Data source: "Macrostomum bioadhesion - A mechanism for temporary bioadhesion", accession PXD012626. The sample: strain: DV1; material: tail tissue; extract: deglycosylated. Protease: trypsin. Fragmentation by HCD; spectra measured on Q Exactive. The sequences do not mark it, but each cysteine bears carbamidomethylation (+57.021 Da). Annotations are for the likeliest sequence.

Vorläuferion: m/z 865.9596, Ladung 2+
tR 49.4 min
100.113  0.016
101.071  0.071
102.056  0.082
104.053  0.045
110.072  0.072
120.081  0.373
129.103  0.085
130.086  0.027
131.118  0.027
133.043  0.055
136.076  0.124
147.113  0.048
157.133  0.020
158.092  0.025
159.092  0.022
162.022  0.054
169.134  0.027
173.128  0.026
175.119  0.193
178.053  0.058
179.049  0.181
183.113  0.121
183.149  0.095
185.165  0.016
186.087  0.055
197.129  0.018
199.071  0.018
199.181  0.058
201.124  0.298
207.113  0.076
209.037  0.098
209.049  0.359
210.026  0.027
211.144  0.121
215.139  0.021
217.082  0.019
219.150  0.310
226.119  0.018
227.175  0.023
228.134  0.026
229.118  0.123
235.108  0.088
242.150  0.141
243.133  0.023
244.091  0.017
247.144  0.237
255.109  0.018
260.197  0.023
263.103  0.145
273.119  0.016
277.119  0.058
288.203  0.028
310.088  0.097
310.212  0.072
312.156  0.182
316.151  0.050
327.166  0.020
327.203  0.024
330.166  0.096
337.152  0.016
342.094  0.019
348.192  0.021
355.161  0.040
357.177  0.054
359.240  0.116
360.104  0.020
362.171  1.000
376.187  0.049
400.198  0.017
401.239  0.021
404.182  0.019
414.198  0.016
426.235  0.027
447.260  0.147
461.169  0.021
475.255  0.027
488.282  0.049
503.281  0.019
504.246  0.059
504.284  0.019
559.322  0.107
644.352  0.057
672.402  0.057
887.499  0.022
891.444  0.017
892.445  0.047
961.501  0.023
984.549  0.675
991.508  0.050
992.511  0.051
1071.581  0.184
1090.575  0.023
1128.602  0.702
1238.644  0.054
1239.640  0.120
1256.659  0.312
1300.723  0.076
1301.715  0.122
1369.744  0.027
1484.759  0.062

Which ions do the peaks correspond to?
101.071 -> immonium Q, 102.056 -> immonium E, 120.081 -> immonium F, 158.092 -> y1-NH3, 175.119 -> y1, 186.087 -> int. QG, 201.124 -> int. DI-CO, 219.150 -> a2, 229.118 -> int. DI, 235.108 -> int. FD-CO, 242.150 -> int. IQ, 247.144 -> b2, 255.109 -> int. QGS-H2O, 263.103 -> int. FD, 273.119 -> int. QGS, 288.203 -> y2, 357.177 -> int. DIQ, 359.240 -> y3, 362.171 -> b3, 376.187 -> int. FDI, 414.198 -> int. DIQG, 426.235 -> int. PSQI, 447.260 -> a4, 475.255 -> b4, 488.282 -> y4, 504.246 -> int. FDIQ, 559.322 -> y5, 672.402 -> y6, 887.499 -> y8, 984.549 -> y9, 1071.581 -> y10, 1128.602 -> y11, 1238.644 -> y12-H2O, 1239.640 -> y12-NH3, 1256.659 -> y12, 1369.744 -> y13, 1484.759 -> y14

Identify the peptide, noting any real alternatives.
- VFDIQGSPSQIAEAIR, confident

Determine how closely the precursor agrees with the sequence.
The calculated value is m/z 865.9572, and the resulting error is +2.7 ppm.

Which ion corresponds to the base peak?
m/z 362.171 is assigned as b3, that is, the first 3 residues (VFD), charge 1+.

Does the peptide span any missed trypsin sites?
None present.